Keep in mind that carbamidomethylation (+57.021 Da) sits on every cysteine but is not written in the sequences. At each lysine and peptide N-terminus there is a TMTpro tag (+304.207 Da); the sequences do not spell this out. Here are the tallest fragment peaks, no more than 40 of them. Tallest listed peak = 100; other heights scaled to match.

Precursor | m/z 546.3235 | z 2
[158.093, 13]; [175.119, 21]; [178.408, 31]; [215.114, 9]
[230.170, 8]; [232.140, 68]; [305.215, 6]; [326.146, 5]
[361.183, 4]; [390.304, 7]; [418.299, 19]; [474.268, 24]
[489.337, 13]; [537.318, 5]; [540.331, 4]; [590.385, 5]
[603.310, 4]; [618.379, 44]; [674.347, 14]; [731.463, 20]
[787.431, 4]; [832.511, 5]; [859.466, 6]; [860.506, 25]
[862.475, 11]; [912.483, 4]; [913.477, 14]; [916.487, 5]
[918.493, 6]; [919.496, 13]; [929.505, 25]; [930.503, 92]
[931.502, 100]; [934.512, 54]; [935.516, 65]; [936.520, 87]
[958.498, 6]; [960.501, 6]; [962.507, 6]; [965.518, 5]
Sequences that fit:
* LAELEGR: 0.50
* IAELEGR: 0.50
I/L variants: identical fragment masses.
Measured neutral mass: 1090.632 Da
Annotation (top candidate):
| m/z | ion |
|---|---|
| 158.093 | y1-NH3+ |
| 175.119 | y1+ |
| 215.114 | y2-NH3+ |
| 232.140 | y2+ |
| 305.215 | intact tag |
| 361.183 | y3+ |
| 390.304 | a1+ |
| 418.299 | b1+ |
| 474.268 | y4+ |
| 489.337 | b2+ |
| 537.318 | p-H2O++ |
| 590.385 | a3+ |
| 603.310 | y5+ |
| 618.379 | b3+ |
| 674.347 | y6+ |
| 731.463 | b4+ |
| 832.511 | a5+ |
| 860.506 | b5+ |

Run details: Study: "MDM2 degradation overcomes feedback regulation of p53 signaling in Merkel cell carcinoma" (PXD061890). The sample under study is from Homo sapiens. Peptides were generated by digestion with trypsin. Tandem mass spectra were obtained on Orbitrap Fusion Lumos by means of HCD fragmentation.